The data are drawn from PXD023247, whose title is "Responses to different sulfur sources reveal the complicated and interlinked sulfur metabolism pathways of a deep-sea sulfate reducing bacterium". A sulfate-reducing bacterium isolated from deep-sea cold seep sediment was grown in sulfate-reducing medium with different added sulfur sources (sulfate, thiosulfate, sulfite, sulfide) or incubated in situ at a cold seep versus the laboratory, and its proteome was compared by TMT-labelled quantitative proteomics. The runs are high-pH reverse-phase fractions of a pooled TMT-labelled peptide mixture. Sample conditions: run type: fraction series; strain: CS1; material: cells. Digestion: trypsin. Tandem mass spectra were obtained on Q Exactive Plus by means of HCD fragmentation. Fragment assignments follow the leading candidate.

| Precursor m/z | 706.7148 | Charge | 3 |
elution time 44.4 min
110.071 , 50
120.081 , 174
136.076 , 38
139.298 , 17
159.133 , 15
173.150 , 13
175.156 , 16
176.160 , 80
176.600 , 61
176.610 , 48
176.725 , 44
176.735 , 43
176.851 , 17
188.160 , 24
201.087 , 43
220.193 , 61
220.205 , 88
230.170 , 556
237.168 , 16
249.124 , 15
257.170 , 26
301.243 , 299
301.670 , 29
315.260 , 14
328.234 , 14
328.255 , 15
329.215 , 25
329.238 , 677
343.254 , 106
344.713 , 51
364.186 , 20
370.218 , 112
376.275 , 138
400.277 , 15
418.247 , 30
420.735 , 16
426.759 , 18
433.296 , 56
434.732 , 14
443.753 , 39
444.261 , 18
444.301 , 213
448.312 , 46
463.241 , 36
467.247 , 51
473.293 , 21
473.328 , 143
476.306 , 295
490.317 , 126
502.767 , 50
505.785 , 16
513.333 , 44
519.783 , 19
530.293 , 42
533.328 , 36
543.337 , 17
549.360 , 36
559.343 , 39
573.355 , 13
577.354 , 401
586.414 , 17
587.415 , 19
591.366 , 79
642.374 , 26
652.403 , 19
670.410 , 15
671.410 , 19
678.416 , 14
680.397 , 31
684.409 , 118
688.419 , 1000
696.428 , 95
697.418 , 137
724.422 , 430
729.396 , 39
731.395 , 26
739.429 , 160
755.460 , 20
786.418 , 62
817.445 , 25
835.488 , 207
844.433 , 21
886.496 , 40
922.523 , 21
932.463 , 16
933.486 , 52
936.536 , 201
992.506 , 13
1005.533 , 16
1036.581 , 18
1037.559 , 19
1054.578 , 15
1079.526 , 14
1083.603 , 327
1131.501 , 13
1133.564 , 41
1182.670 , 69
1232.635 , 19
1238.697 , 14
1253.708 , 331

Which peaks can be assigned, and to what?
376.28  y1
513.33  y2
257.17  y2++
642.37  y3
739.43  y4
370.22  y4++
886.50  y5
443.75  y5++
343.25  b1
543.34  b3
729.40  b5
786.42  b6
933.49  b7
1133.56  b9
1232.64  b10
315.26  a1
444.30  a2
110.07  imm. H
120.08  imm. F
230.17  cleaved tag

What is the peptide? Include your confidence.
* [TMT6plex]-IEAADGFAEVFPEHK[TMT6plex] (prob. 0.99)
Probable co-eluting peptide: [TMT6plex]-VFTFPTGGK[TMT6plex] (2+, m/z 706.42): y2 433.30, b2 476.31, y3 490.32, b3 577.35, y4 591.37, y5 688.42, b4 724.42, y6 835.49, b6 922.52, y7 936.54, y8 1083.60